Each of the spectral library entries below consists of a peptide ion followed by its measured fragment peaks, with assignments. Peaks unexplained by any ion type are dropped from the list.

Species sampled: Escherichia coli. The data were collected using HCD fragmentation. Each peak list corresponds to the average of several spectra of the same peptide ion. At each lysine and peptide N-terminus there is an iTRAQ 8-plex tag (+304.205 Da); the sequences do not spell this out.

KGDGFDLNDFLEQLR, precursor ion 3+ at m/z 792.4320
101.07 23 immonium Q
102.06 20 immonium E
158.09 19 y1-NH3
175.12 78 y1
271.18 9 y2-NH3
288.21 13 y2
305.21 35 intact tag
369.26 41 b1 2+
377.15 7 internal-NDF
397.77 7 b2 2+
416.27 29 y3
455.29 100 b3 2+
483.80 12 b4 2+
545.31 16 y4
557.33 11 b5 2+
614.85 82 b6 2+
658.39 17 y5
671.39 11 b7 2+
728.42 8 b8 2+
728.91 8 b8 2+ M+1
785.92 45 b9 2+
805.46 61 y6
859.46 12 b10 2+
920.49 21 y7
980.52 7 b12 2+
1034.54 29 y8
1147.62 39 y9
1262.65 13 y10
1466.74 37 y12
1638.81 14 y14
1639.79 18 y14 M+1
Confidence: confident, 99%

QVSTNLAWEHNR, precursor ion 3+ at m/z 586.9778
101.07 13 immonium Q
102.06 18 immonium E
110.07 65 immonium H
158.09 6 y1-NH3
159.09 50 immonium W
175.12 39 y1
213.61 7 y3 2+
269.13 7 y4-H2O 2+
272.14 9 y2-NH3
289.16 15 y2
305.21 31 intact tag
362.66 9 y5-NH3 2+
371.18 8 y5 2+
405.28 8 a1
409.20 14 y3-NH3
426.22 38 y3
433.27 100 b1
453.19 7 internal-WEH
504.34 11 a2
532.34 41 b2
537.26 7 y4-H2O
555.27 34 y4
601.36 12 b3-H2O
619.37 21 b3
702.41 10 b4-H2O
724.32 9 y5-NH3
741.35 55 y5
812.38 47 y6
816.45 8 b5-H2O
834.46 43 b5
925.47 10 y7
926.46 11 y7 M+1
1039.51 8 y8
Confidence: confident, 99%

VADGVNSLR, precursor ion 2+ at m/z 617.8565
158.09 23 y1-NH3
175.12 100 y1
271.18 12 y2-NH3
288.20 11 y2
297.16 7 internal-NSL-H2O
305.21 37 intact tag
315.17 6 internal-NSL
358.21 7 y3-NH3
375.24 10 y3
376.29 13 a1
404.28 65 b1
472.25 12 y4-NH3
475.32 11 b2
489.27 9 y4
590.34 21 b3
645.37 99 y6
647.37 15 b4
746.43 10 b5
760.40 21 y7
814.41 6 y8-NH3
831.43 68 y8
860.47 6 b6
Confidence: confident, 99%